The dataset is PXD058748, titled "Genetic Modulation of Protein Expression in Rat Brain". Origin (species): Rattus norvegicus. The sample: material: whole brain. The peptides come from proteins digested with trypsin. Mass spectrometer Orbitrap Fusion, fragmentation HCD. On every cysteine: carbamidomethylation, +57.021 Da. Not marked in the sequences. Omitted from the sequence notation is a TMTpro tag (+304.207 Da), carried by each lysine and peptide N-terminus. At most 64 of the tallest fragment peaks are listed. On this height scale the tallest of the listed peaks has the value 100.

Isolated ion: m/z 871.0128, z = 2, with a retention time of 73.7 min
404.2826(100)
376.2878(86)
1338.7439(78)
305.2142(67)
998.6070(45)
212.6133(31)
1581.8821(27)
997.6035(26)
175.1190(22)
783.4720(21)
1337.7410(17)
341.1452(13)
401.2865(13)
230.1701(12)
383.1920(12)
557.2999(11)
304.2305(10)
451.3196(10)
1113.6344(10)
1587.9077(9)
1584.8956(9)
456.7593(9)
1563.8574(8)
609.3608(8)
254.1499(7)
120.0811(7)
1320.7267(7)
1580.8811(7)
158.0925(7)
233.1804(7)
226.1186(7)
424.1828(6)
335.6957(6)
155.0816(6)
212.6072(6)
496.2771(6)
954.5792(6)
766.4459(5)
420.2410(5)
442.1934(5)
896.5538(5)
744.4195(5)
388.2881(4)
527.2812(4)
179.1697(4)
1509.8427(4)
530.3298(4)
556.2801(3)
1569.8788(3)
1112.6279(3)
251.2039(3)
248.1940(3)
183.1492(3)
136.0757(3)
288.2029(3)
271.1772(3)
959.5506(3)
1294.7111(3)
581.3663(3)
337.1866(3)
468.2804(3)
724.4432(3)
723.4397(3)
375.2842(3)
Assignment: VPQDTLPGVELLR
Estimated confidence: 99%
Chemical formula: C72[13C]7H134N18[15N]2O23
Theoretical neutral mass: 1740.0106 Da
Precursor error: +0.2 ppm
Bonds covered: 9 of 12
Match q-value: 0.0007
Neutral mass: 1740.011 Da
Assignments:
y1: 175.12
y2: 288.20
y3: 401.29
y4: 530.33
y7: 783.47
y8: 896.55
y9: 997.60
y12: 1337.74
b1: 404.28
b4: 744.42
b8: 1112.63
y1-NH3: 158.09
y2-NH3: 271.18
y7-NH3: 766.45
y12-NH3: 1320.73
a1: 376.29
internal PGV: 254.15
internal PQD: 341.15
internal PGVE: 383.19
internal PQDT: 442.19
internal PGVEL: 496.28
internal PGVELL: 609.36
cleaved tag: 305.21